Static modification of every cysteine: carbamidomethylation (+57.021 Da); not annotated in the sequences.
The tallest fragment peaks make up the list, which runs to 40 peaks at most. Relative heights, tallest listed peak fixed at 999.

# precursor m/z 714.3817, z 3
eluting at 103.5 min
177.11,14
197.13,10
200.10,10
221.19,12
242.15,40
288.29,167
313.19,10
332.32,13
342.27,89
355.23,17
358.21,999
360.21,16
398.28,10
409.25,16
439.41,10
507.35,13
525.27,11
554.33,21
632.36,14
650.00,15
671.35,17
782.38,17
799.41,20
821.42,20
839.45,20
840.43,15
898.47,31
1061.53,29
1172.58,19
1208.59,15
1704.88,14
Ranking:
#1 IQLAAGIDGIQYVQFDYVK (fairly confident, 90%)
Mods: none | Elemental formula: C100H153N23O29 | Mass error: +1.3 ppm | Intensity explained: 14% | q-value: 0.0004 | Observed mass: 2140.123 Da | Order not fixed by the main ion series: I1-Q2, A4-G6, I7-G9, I10-Q11, F15-D16, Y17-K19
Peak assignments:
- 242.15: b_2
- 355.23: b_3
- 409.25: y_3
- 554.33: b_6
- 671.35: y_5
- 782.38: y_6-NH3
- 799.41: y_6
- 839.45: b_9
- 898.47: y_7
- 1061.53: y_8
- 1172.58: y_9-NH3

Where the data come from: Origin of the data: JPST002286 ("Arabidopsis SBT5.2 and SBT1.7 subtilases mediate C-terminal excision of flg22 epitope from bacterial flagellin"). The study sought Arabidopsis apoplastic proteases that cleave bacterial flagellin at the C-terminus of the flg22 epitope. Proteins secreted into submerged culture medium were separated by native two-dimensional electrophoresis, active gel pieces were found with a fluorescence-quenching substrate and identified by in-gel digestion proteomics. Flagellin digests made with medium from wild-type and subtilase mutant plants were compared, and the leaf apoplast proteome was compared with the submerged culture medium proteome. Experimental condition: organism: Arabidopsis thaliana; strain: Columbia; material: submerged culture medium; genotype: wild type; medium: B5 liquid medium with 1% sucrose; extract: Lys-C/trypsin digest. Proteins were cut into peptides with trypsin. Acquired on Q Exactive with HCD.